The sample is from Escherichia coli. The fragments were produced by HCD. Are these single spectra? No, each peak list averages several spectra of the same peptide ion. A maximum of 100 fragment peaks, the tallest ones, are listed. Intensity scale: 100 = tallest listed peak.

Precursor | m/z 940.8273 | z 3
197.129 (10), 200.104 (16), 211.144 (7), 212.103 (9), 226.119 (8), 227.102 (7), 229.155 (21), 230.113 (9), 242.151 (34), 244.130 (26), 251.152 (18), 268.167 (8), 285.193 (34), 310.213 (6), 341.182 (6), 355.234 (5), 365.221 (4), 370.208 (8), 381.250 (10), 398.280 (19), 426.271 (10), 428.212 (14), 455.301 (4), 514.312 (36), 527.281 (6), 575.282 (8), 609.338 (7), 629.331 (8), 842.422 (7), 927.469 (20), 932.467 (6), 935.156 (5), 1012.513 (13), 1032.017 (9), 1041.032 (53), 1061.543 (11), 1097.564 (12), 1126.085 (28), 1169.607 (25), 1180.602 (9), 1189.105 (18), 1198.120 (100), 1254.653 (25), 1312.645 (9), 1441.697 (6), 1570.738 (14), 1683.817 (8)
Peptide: IGAAIGSGIGGLGLIEENHTSLMN(+0.98)GGPRK
How sure: confident, 99%
Modifications: deamidation on N24
Chemical formula: C120H202N36O40S
Theoretical neutral mass: 2819.4600 Da
Bonds covered: 16 of 28
Stretches of unproven order: I1-A3, G11-L12, G13-L14, N18-H19, T20-M23, G25-K29
Identified fragments:
200.104	internal GAA
212.103	internal GGP
242.151	b3
398.280	a5
426.271	b5
514.312	y5
609.338	b8-H2O
629.331	y6
842.422	y15++
927.469	y17++
935.156	parent-NH3+++
1012.513	y19++
1032.017	y20-H2O++
1041.032	y20++
1061.543	y10
1097.564	y21++
1126.085	y22++
1169.607	y23++
1180.602	y11-H2O
1189.105	y24-H2O++
1198.120	y24++
1254.653	y25++
1312.645	y12
1441.697	y13
1570.738	y14
1683.817	y15